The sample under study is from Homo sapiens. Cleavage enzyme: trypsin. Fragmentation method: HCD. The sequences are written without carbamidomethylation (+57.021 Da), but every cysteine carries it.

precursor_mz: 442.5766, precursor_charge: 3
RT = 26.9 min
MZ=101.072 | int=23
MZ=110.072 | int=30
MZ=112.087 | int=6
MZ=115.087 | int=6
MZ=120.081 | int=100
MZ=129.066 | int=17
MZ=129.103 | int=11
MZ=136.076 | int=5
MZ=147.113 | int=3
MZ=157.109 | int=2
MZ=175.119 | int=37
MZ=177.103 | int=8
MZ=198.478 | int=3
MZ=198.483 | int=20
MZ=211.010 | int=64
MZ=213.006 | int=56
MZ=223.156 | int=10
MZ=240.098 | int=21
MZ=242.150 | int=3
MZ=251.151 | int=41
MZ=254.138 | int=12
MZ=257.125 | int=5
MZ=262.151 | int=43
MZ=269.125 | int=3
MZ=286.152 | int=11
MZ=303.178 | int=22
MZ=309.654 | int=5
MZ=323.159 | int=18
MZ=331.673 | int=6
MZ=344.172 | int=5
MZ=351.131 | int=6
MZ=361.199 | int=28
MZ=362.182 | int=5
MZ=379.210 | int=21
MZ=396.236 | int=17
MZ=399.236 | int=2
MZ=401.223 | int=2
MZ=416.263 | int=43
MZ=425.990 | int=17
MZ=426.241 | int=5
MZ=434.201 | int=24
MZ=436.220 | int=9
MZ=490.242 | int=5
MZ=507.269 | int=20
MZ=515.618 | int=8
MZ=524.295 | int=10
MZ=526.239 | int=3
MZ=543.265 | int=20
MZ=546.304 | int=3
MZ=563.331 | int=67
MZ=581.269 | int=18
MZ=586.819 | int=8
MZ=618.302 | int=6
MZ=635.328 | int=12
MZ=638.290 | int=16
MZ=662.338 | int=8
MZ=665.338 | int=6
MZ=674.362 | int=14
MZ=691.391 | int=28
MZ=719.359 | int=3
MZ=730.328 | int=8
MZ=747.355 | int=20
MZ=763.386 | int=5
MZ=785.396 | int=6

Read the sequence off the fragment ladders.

A neutral mass of 1324.708 Da follows from the precursor at m/z 442.5766 with charge 3+.

y ions in order from the C-terminus, measured from water plus a proton (19.018):
y1 175.119: +156.101 = R
y2 303.178: +128.059 = Q
y3 416.263: +113.085 = L/I
y4 563.331: +147.068 = F
y5 691.391: +128.060 = Q
MH+ exceeds the last y ion by 634.32, corresponding to unidentified residues

Series: b; read from: N-terminus; start: a proton (1.007):
b2 251.151: +250.144 = a gap, perhaps H + L/I
b3 379.210: +128.059 = Q
b4 507.269: +128.059 = Q
b5 635.328: +128.059 = Q
b6 763.386: +128.058 = Q

The steps fix {250.144}QQQQFLQR, where a mass stands for residues that they leave open. L is written for L/I.

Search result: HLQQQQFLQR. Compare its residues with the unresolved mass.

HL accounts for the 250.144 gap (calc. 250.143).
The peptide's calculated mass is 1324.700 Da.

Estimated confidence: confident, 99%
Annotation: 120.081: F immonium, 563.331: y4, 416.263: y3, 251.151: b2, 175.119: y1, 110.072: H immonium, 691.391: y5, 361.199: b3-18, 101.072: Q immonium, 303.178: y2, 379.210: b3, 507.269: b4, 674.362: y5-17, 254.138: b4^2, 635.328: b5, 286.152: y2-17, 223.156: a2, 112.087: R-17 immonium, 618.302: b5-17, 309.654: b5-17^2, 763.386: b6, 362.182: b3-17, 257.125: internal QQ, 490.242: b4-17, 546.304: y4-17, 242.150: internal LQ, 399.236: y3-17, 157.109: y1-18